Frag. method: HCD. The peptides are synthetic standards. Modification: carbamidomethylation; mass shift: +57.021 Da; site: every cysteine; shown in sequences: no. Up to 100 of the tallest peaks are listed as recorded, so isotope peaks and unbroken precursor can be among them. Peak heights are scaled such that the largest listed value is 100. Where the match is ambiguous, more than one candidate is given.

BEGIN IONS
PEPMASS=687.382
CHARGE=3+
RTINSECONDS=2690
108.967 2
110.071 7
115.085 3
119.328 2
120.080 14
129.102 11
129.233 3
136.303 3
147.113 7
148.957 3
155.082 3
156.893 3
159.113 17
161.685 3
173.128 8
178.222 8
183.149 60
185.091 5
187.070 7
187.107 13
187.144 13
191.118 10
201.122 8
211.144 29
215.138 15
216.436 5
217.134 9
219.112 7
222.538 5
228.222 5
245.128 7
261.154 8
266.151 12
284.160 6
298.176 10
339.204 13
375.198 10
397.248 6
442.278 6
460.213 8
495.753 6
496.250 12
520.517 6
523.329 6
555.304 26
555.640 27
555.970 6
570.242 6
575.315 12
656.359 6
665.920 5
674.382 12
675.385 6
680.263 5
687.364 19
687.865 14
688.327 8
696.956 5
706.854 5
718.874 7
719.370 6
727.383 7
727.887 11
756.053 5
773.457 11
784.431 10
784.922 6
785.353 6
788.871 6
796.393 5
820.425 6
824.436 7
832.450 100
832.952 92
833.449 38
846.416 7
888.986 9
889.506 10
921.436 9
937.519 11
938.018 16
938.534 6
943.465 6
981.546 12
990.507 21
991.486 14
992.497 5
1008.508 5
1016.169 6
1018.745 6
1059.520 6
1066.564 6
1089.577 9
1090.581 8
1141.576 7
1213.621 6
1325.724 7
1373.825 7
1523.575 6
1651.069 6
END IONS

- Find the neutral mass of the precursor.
  That works out to 2059.124 Da: (m/z − 1.00728) × 3.

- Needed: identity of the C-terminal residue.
  That is lysine (K).

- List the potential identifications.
  VSPLPLQLACHAVVTVNNK
Match probability: 0.99
Close rivals: none found

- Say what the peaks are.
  {"147.113": "y1 +K", "261.154": "y2 +N", "375.198": "y3 +N", "575.315": "y5 +TV", "674.382": "y6 +V", "773.457": "y7 +V", "981.546": "y9 +HA", "1141.576": "y10 +C", "727.383": "y13(2+) +QLA", "832.450": "y15(2+) +PL", "888.986": "y16(2+) +L", "937.519": "y17(2+) +P", "187.107": "b2 +VS", "284.160": "b3 +P", "397.248": "b4 +L", "129.102": "y1-18", "718.874": "y13-17(2+)", "266.151": "b3-18", "159.113": "a2", "298.176": "internal-SPL", "339.204": "internal-PLQ", "110.071": "immonium H", "675.385": "y6 isotope", "719.370": "y13-17(2+) isotope", "727.887": "y13(2+) isotope", "832.952": "y15(2+) isotope", "833.449": "y15(2+) 2nd isotope", "938.018": "y17(2+) isotope"}

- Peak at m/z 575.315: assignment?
  It is y5 at m/z 575.315: the last 5 residues (TVNNK), charge 1+.

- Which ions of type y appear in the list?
  y1, y2, y3, y5, y6, y7, y9, y10, y13, y15, y16 and y17.

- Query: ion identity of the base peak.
  m/z 832.450, ion y15(2+), the last 15 residues (PLQLACHAVVTVNNK), charge 2+.

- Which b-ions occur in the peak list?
  b2, b3 and b4.